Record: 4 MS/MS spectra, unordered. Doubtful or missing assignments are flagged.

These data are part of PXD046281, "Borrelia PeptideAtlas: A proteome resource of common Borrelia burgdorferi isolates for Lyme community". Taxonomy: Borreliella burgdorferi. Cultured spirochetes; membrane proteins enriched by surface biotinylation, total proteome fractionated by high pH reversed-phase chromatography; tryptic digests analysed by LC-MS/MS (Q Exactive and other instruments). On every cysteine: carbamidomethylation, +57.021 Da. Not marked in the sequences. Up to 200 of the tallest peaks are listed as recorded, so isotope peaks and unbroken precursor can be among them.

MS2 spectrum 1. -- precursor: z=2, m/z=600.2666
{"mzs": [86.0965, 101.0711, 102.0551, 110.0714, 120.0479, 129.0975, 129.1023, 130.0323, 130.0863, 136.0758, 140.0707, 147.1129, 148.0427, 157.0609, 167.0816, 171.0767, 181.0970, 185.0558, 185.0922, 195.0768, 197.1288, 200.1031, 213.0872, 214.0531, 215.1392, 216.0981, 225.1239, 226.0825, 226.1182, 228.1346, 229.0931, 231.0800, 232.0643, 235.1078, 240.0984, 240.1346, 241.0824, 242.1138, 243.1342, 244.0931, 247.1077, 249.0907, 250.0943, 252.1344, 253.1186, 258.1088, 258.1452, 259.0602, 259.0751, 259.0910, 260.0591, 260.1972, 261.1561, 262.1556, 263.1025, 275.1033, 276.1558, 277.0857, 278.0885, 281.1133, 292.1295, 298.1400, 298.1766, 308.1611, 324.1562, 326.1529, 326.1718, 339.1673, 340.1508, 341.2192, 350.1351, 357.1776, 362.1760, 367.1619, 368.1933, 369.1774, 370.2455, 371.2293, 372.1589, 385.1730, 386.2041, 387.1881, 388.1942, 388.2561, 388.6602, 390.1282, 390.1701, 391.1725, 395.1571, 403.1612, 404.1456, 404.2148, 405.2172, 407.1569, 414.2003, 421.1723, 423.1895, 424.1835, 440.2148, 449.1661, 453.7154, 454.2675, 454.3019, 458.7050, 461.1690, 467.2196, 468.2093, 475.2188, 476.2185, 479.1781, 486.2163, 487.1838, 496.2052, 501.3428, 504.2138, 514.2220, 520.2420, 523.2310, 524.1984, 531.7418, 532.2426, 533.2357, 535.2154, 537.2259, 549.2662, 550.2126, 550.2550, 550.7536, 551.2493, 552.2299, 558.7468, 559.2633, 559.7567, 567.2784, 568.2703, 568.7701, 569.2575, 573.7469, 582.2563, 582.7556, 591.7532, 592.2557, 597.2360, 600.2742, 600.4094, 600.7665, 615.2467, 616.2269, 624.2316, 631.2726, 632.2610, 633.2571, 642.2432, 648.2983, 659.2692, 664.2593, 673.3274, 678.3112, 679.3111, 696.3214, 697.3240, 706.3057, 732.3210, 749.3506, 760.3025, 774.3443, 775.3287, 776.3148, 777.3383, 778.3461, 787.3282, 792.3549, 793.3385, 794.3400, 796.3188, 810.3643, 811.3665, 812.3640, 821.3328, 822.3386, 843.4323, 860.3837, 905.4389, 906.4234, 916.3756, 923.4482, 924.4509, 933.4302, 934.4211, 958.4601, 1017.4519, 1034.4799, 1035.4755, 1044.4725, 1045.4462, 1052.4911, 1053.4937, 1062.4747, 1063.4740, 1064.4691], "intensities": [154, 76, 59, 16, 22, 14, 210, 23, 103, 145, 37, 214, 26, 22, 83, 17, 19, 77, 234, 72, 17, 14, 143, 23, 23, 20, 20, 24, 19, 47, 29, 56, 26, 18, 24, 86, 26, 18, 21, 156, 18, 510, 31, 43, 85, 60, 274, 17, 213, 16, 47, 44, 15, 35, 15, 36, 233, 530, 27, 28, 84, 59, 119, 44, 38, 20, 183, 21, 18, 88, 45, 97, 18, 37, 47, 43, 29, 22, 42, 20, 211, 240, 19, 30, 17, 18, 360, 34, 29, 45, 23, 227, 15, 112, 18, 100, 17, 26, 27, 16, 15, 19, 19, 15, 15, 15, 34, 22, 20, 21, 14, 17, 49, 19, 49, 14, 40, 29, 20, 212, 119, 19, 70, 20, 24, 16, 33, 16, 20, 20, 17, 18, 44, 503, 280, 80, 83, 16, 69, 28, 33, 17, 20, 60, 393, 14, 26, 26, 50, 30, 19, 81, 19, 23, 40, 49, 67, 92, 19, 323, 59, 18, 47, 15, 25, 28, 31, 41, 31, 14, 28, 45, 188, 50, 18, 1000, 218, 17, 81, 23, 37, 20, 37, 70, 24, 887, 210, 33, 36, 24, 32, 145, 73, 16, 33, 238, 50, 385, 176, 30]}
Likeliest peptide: M(+15.99)ELNEYQEK
P(correct): 99%
Peak annotations: 810.3643 = y6+ | 923.4482 = y7+ | 277.0857 = b2+ | 249.0907 = a2+ | 567.2784 = y4+ | 390.1701 = b3+ | 696.3214 = y5+ | 568.2703 = precursor-CH4SO++ | 258.1452 = y2-H2O+ | 387.1881 = y3-NH3+ | 1052.4911 = y8+ | 276.1558 = y2+ | 404.2148 = y3+ | 811.3665 = y6+ isotope | 147.1129 = y1+ | 259.0751 = b2-H2O+ | 386.2041 = y3-H2O+ | 129.1023 = y1-H2O+ | 924.4509 = y7+ isotope | 793.3385 = y6-NH3+ | 326.1718 = b3-CH4SO+ | 244.0931 = int. NE | 86.0965 = immonium L/I | 136.0758 = immonium Y | 1034.4799 = y8-H2O+ | 213.0872 = b2-CH4SO+ | 407.1569 = int. NEY | 130.0863 = y1-NH3+ | 421.1723 = int. EYQ | 357.1776 = int. ELN | 678.3112 = y5-H2O+ | 292.1295 = int. YQ | 569.2575 = b5-CH4SO+ | 633.2571 = b5+ | 568.7701 = precursor-CH4SO++ isotope | 101.0711 = immonium Q | 1035.4755 = y8-H2O+ isotope | 906.4234 = y7-NH3+ | 535.2154 = int. NEYQ | 258.1088 = int. QE | 600.2742 = precursor++ | 102.0551 = immonium E | 697.3240 = y5+ isotope | 1053.4937 = y8+ isotope | 794.3400 = y6-NH3+ isotope | 504.2138 = b4+ | 228.1346 = int. LN | 732.3210 = b6-CH4SO+ | 792.3549 = y6-H2O+ | 403.1612 = int. EYQ-H2O | 372.1589 = b3-H2O+ | 520.2420 = int. LNEY | 905.4389 = y7-H2O+ | 391.1725 = b3+ isotope | 550.2550 = y4-NH3+ | 591.7532 = precursor-NH3++ | 250.0943 = a2+ isotope | 440.2148 = b4-CH4SO+ | 278.0885 = b2+ isotope | 615.2467 = b5-H2O+ | 616.2269 = b5-NH3+ | 226.0825 = int. NE-H2O | 240.0984 = int. QE-H2O | 549.2662 = y4-H2O+ | 215.1392 = int. EL-CO | 120.0479 = a1+ | 243.1342 = int. EL | 339.1673 = int. ELN-H2O | 225.1239 = int. EL-H2O | 216.0981 = int. NE-CO | 860.3837 = b7-CH4SO+ | 551.2493 = y4-NH3+ isotope | 476.2185 = a4+ | 679.3111 = y5-H2O+ isotope | 388.1942 = y3-NH3+ isotope | 340.1508 = y5-NH3++ | 796.3188 = b6+ | 362.1760 = a3+ | 592.2557 = precursor-NH3++ isotope | 487.1838 = b4-NH3+ | 812.3640 = y6+ 2nd isotope | 550.2126 = int. EYQE | 453.7154 = y7-NH3++ | 405.2172 = y3+ isotope | 600.7665 = precursor++ isotope | 486.2163 = int. ELNE

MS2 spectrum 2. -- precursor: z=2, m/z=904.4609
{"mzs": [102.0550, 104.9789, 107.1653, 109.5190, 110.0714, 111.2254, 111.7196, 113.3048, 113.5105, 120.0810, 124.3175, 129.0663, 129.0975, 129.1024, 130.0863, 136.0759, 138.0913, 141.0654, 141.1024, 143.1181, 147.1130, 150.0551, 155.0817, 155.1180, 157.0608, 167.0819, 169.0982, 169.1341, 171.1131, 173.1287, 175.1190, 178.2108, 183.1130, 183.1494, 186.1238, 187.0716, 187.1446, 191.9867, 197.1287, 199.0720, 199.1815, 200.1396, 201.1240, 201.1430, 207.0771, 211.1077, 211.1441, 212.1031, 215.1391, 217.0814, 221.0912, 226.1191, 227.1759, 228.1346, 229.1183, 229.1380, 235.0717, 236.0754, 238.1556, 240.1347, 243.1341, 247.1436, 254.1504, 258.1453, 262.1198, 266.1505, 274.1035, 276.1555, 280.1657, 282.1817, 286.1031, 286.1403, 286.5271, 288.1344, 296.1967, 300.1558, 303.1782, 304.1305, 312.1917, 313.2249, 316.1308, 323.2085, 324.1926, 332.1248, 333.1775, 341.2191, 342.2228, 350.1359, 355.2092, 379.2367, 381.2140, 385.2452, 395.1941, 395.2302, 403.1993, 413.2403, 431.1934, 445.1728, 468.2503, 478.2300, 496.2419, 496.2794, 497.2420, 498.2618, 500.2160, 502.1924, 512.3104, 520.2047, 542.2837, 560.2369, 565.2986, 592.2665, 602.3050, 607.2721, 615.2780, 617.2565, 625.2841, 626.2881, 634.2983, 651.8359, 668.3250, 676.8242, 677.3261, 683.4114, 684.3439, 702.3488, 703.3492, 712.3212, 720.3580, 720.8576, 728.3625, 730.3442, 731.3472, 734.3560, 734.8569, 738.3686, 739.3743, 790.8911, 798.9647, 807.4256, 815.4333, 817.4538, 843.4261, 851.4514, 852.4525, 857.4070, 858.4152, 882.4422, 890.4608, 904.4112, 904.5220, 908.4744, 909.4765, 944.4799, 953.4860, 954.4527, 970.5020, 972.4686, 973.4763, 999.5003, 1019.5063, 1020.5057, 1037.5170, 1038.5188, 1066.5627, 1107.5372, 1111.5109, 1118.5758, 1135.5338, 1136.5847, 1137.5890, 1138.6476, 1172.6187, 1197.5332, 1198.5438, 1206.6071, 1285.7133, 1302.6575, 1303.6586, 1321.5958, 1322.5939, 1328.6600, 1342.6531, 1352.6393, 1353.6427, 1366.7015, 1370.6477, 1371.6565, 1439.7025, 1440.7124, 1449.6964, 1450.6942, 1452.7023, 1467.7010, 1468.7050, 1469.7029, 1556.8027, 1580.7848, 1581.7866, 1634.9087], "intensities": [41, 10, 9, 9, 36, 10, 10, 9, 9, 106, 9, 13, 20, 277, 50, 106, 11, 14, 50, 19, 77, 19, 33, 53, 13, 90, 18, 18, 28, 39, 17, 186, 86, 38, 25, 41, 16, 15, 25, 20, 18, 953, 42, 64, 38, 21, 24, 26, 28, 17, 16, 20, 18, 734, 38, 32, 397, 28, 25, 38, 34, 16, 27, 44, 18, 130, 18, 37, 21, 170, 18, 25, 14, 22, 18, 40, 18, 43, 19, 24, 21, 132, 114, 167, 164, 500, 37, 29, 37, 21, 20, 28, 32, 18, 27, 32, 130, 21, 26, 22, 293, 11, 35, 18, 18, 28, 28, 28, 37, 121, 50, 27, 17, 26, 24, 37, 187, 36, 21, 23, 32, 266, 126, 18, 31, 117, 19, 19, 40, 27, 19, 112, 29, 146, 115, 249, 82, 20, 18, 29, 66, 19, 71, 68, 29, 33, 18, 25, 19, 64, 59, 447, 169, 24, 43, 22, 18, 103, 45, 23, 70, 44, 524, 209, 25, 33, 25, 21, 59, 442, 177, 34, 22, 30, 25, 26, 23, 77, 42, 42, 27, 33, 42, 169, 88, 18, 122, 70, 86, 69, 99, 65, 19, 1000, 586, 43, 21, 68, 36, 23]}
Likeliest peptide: no confident match

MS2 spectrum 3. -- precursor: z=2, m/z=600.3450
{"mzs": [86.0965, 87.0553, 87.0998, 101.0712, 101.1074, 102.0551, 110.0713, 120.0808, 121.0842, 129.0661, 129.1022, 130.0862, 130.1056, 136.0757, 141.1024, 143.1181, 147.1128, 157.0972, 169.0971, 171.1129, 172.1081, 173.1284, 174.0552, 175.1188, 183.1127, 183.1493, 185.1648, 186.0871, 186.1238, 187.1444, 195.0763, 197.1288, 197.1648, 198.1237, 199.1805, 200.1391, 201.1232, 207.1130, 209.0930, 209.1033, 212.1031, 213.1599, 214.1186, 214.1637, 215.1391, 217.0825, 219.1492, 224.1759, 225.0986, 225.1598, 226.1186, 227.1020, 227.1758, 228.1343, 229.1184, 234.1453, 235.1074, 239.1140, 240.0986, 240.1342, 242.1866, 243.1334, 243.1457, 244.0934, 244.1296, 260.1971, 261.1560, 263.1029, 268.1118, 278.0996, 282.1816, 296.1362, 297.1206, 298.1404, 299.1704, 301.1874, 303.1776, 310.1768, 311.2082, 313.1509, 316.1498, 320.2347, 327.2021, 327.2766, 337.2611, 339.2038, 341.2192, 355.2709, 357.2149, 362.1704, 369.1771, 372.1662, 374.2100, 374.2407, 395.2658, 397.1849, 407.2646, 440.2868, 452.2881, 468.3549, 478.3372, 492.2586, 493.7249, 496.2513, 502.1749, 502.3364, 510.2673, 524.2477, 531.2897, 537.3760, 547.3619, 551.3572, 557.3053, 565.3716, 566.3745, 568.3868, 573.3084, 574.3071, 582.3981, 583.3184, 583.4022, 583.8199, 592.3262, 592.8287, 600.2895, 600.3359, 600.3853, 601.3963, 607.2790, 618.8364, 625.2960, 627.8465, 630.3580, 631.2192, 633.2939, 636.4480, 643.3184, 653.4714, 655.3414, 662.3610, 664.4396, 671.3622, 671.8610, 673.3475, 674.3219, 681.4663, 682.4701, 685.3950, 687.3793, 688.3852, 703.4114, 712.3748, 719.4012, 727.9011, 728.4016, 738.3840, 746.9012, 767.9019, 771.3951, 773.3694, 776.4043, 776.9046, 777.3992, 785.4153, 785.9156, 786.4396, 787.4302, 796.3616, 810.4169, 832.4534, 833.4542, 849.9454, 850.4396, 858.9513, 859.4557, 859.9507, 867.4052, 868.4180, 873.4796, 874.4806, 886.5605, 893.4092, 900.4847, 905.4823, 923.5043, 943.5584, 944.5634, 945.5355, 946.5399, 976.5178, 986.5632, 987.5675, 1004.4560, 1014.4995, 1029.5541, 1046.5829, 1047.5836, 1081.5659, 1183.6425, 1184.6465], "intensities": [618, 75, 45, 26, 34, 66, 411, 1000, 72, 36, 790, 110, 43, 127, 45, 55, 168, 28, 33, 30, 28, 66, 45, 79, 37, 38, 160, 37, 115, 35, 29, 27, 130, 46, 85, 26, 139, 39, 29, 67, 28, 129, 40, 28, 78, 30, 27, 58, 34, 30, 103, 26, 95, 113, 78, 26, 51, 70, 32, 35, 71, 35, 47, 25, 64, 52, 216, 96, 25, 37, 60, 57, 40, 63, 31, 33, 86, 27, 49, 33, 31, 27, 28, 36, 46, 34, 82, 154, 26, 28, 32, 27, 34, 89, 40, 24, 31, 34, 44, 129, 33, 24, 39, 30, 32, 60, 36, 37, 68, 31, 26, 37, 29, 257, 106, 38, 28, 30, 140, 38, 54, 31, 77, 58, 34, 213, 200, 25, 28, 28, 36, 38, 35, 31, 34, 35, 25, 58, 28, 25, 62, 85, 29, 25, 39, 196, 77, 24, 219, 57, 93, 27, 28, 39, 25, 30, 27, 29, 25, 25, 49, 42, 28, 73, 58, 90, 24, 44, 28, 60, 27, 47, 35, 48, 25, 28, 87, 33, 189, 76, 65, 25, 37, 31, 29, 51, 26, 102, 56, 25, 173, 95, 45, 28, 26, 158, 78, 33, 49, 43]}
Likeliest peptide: unknown

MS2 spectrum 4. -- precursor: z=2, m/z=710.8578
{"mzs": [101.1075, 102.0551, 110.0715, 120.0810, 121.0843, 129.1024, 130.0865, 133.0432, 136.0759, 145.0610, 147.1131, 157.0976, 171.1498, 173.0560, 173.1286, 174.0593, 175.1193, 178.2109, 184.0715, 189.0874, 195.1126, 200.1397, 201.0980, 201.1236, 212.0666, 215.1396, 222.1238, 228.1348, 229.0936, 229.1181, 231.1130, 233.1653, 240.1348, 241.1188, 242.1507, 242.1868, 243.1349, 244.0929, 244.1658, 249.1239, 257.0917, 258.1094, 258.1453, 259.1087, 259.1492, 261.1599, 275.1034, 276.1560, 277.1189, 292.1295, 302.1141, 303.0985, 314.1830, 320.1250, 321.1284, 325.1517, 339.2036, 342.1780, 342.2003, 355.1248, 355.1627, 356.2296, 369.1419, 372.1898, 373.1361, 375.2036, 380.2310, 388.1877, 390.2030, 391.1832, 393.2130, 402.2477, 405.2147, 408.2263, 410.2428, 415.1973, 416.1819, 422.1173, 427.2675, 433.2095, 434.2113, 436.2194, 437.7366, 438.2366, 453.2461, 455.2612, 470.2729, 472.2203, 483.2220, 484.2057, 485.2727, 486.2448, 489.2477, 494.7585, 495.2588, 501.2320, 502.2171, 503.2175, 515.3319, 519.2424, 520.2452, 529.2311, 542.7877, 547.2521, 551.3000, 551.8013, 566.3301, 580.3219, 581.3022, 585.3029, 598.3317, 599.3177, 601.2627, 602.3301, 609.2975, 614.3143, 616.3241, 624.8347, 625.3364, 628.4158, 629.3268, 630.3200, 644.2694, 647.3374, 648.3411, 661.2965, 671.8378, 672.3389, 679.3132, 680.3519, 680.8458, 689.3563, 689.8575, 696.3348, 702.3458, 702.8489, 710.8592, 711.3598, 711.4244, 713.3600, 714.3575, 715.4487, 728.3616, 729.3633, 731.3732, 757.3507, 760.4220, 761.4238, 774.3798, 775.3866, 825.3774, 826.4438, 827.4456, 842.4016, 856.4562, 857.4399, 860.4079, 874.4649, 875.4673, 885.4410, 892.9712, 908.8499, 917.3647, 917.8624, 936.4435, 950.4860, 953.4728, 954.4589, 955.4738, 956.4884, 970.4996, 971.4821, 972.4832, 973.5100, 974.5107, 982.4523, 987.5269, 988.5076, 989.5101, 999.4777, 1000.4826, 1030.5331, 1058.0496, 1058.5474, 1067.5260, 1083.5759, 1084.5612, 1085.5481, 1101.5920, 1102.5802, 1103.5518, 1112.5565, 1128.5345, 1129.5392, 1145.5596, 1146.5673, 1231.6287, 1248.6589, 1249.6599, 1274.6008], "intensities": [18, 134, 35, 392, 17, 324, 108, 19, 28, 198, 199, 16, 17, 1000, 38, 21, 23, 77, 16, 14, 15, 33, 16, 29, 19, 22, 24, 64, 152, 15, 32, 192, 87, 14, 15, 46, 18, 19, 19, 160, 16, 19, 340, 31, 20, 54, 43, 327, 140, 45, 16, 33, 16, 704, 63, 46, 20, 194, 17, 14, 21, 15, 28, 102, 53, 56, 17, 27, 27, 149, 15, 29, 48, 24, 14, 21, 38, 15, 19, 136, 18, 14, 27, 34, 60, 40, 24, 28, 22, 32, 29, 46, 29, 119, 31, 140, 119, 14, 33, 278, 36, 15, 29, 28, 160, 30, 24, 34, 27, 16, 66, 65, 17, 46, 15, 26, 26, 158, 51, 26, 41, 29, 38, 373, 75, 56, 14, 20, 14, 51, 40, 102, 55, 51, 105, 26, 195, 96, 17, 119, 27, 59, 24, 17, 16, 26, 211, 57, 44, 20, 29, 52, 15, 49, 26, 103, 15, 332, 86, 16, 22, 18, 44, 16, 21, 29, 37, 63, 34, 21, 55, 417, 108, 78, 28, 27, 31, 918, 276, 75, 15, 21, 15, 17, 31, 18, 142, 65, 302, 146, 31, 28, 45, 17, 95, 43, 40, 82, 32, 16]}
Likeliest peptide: (+42.01)-EFINNLKQDEK picked at isotope +1
P(correct): 90%
Peak annotations: 988.5076 = y8+ | 971.4821 = y8-NH3+ | 120.0810 = immonium F | 647.3374 = y5+ | 258.1453 = y2-H2O+ | 874.4649 = y7+ | 276.1560 = y2+ | 129.1024 = y1-H2O+ | 1101.5920 = y9+ | 519.2424 = y4+ | 989.5101 = y8+ isotope | 760.4220 = y6+ | 147.1131 = y1+ | 342.1780 = int. INN | 233.1653 = int. FI-CO | 551.3000 = y9++ | 624.8347 = y10++ | 229.0936 = int. NN | 391.1832 = y3+ | 1102.5802 = y9+ isotope | 1084.5612 = y9-NH3+ | 501.2320 = y4-H2O+ | 102.0551 = immonium E | 502.2171 = y4-NH3+ | 494.7585 = y8++ | 972.4832 = y8-NH3+ isotope | 130.0865 = y1-NH3+ | 857.4399 = y7-NH3+ | 372.1898 = int. KQD | 875.4673 = y7+ isotope | 1248.6589 = y10+ | 648.3411 = y5+ isotope | 1085.5481 = y9-NH3+ isotope | 228.1348 = int. IN | 761.4238 = y6+ isotope | 375.2036 = int. FIN | 970.4996 = y8-H2O+ | 261.1599 = int. FI | 373.1361 = int. QDE | 625.3364 = y10++ isotope | 242.1868 = int. LK | 486.2448 = y8-NH3++ | 629.3268 = y5-H2O+ | 1231.6287 = y10-NH3+ | 455.2612 = int. INNL | 520.2452 = y4+ isotope | 438.2366 = y7++ isotope | 200.1397 = int. IN-CO | 1249.6599 = y10+ isotope | 495.2588 = y8++ isotope | 551.8013 = y9++ isotope | 489.2477 = int. FINN | 485.2727 = int. LKQD | 630.3200 = y5-H2O+ isotope | 542.7877 = y9-NH3++ | 437.7366 = y7++ | 616.3241 = y10-NH3++ | 856.4562 = y7-H2O+ | 470.2729 = int. NNLK | 259.1492 = y2-H2O+ isotope | 244.0929 = int. QD | 101.1075 = immonium K | 1083.5759 = y9-H2O+ | 121.0843 = immonium F isotope | 201.0980 = int. NN-CO | 356.2296 = int. NLK | 529.2311 = b4-NH3+ | 355.1248 = int. QDE-H2O | 503.2175 = y4-NH3+ isotope